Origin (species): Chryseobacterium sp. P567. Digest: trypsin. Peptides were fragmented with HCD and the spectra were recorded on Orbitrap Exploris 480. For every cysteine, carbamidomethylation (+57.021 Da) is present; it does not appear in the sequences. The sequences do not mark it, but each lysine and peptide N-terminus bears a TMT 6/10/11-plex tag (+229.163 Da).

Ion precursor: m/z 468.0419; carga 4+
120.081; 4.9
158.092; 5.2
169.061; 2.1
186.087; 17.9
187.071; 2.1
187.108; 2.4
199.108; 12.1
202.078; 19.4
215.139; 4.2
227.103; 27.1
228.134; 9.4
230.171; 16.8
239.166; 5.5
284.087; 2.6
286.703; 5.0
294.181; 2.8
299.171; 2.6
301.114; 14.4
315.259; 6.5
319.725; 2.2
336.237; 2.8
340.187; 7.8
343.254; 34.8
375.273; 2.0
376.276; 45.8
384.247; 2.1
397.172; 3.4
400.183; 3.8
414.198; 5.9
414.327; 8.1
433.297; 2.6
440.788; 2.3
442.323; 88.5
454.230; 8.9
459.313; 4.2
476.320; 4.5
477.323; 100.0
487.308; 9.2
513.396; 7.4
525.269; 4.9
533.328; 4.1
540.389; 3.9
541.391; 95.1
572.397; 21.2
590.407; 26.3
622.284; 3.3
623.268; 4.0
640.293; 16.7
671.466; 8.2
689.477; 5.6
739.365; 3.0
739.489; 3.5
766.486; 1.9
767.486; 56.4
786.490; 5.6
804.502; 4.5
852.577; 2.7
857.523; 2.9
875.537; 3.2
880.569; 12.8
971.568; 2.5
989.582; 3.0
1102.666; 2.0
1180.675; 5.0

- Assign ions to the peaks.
  int NA-CO at 158.092, int NA at 186.087, int AD at 187.071, int PE-CO at 199.108, int LT at 215.139, int PE at 227.103, int IN at 228.134, tag ion at 230.171, y2++ at 239.166, y3-H2O++ at 286.703, int INA at 299.171, int NAD at 301.114, a1 at 315.259, y4-H2O++ at 336.237, int PEI at 340.187, b1 at 343.254, y1 at 376.276, int NADV at 400.183, int INAD at 414.198, a2 at 414.327, b2 at 442.323, int PEIN at 454.230, y2-H2O at 459.313, y2 at 477.323, a3 at 513.396, int PEINA at 525.269, b3 at 541.391, y3-H2O at 572.397, y3 at 590.407, int PEINAD at 640.293, y4-H2O at 671.466, y4 at 689.477, a5 at 739.489, b5 at 767.486, y5-H2O at 786.490, y5 at 804.502, a6 at 852.577, y6-H2O at 857.523, y6 at 875.537, b6 at 880.569, y7-H2O at 971.568, y7 at 989.582, y8 at 1102.666, b9 at 1180.675

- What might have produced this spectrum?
  LVVPEINADVLTK [almost certain, 99%]

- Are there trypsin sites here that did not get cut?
  Count: 0.